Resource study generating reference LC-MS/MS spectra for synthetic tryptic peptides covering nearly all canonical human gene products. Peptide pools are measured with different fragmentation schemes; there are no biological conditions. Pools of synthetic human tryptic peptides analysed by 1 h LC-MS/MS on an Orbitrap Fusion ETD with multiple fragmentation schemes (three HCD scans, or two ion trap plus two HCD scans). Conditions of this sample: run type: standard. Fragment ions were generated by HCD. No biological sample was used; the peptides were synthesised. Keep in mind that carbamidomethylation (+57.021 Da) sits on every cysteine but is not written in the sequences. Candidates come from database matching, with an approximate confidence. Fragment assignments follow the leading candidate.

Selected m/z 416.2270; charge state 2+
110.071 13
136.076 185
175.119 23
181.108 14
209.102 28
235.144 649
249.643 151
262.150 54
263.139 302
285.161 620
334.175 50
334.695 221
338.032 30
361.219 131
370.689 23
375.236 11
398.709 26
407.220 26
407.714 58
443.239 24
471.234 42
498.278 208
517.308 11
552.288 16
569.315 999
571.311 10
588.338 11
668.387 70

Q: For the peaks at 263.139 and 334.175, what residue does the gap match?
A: Taking the difference yields 71.036, in agreement with alanine (A), residue mass 71.037.

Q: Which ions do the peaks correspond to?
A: 110.071 imm(H), 136.076 imm(Y), 175.119 y1, 181.108 internal-AH-CO, 209.102 internal-AH, 235.144 a2, 249.643 y4²⁺, 262.150 y2, 263.139 b2, 285.161 y5²⁺, 334.175 b3, 334.695 y6²⁺, 361.219 y3, 407.220 parent-H2O²⁺, 407.714 parent-NH3²⁺, 443.239 a4, 471.234 b4, 498.278 y4, 552.288 b5-H2O, 569.315 y5, 668.387 y6

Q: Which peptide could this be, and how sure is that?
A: YVAHVSR, 99%